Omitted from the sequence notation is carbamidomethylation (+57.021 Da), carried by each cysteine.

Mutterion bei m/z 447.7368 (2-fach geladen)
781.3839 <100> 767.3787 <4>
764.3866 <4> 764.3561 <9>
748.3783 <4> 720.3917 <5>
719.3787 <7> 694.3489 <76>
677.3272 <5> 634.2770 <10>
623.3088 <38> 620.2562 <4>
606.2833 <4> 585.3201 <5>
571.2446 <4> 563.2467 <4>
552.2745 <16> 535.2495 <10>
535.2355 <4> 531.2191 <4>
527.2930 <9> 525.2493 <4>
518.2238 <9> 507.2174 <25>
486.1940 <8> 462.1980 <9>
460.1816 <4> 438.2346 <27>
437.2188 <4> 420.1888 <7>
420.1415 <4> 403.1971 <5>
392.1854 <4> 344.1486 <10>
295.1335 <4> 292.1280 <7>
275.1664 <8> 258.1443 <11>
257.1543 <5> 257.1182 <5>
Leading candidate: ISAANYQK
Reliability: 0.99
Chemical formula: C39H63N11O13 | Calculated monoisotopic mass: 893.4607 Da | Explained intensity: 65% | Backbone bonds with an ion: 6 of 7 | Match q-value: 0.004 | Cleavage: one end was not made by the enzyme
Matched peaks:
781.3839 <100> [y7] 767.3787 <4> [?]
764.3866 <4> [?] 764.3561 <9> [y7-NH3]
748.3783 <4> [?] 720.3917 <5> [?]
719.3787 <7> [?] 694.3489 <76> [y6]
677.3272 <5> [y6-NH3] 634.2770 <10> [?]
623.3088 <38> [y5] 620.2562 <4> [?]
606.2833 <4> [y5-NH3] 585.3201 <5> [?]
571.2446 <4> [?] 563.2467 <4> [?]
552.2745 <16> [y4] 535.2495 <10> [y4-NH3]
535.2355 <4> [?] 531.2191 <4> [?]
527.2930 <9> [?] 525.2493 <4> [?]
518.2238 <9> [?] 507.2174 <25> [?]
486.1940 <8> [?] 462.1980 <9> [?]
460.1816 <4> [?] 438.2346 <27> [y3]
437.2188 <4> [?] 420.1888 <7> [int AANY]
420.1415 <4> [?] 403.1971 <5> [?]
392.1854 <4> [?] 344.1486 <10> [?]
295.1335 <4> [?] 292.1280 <7> [int YQ]
275.1664 <8> [y2] 258.1443 <11> [y2-NH3]
257.1543 <5> [?] 257.1182 <5> [?]

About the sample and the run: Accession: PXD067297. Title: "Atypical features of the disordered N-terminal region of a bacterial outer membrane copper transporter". The biological material was derived from Caulobacter vibrioides NA1000. Sample conditions: strain: NA1000; medium: PYE. The digestion used trypsin. MS used: timsTOF Pro.